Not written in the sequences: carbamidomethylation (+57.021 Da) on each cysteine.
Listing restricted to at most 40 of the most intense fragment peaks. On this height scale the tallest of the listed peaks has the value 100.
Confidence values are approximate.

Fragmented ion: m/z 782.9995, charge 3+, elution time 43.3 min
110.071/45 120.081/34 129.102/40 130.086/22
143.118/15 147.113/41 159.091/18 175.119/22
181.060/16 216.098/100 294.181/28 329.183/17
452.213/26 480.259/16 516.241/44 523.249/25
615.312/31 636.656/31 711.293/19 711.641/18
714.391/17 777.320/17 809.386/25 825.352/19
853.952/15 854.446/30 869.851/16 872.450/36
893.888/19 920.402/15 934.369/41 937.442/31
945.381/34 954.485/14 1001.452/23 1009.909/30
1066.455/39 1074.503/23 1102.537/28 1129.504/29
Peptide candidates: {"SQLESHSDQNM(ox)HQAEEWFK": 0.90}
PTMs: oxidation on M11; Elemental formula: C99H143N29O36S; Calculated monoisotopic mass: 2345.9971 Da; Precursor error: -8.7 ppm; Intensity explained: 57%; Organism: Homo sapiens; Neutral mass: 2345.977 Da
Interpreted peaks: 216.098 -> b2, 110.071 -> Imm-H, 934.369 -> b16++, 147.113 -> y1, 129.102 -> y1-H2O, 1066.455 -> y17++, 120.081 -> Imm-F, 945.381 -> y15++, 937.442 -> y7, 1009.909 -> y16++, 294.181 -> y2, 809.386 -> y6, 1074.503 -> y8, 130.086 -> y1-NH3, 159.091 -> Imm-W, 329.183 -> b3, 777.320 -> parent-NH3+++, 869.851 -> b15++, 480.259 -> y3, 920.402 -> y7-NH3

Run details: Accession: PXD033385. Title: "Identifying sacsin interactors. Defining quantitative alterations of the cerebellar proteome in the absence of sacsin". Organisms in this study: Homo sapiens and Mus musculus. The sample: strain: C57BL/6; material: cerebellum; genotype: wild type; extract: whole tissue lysate (8 M urea); method: Orbitrap Exploris 480. Cleavage enzyme: trypsin. Ion dissociation was performed by HCD.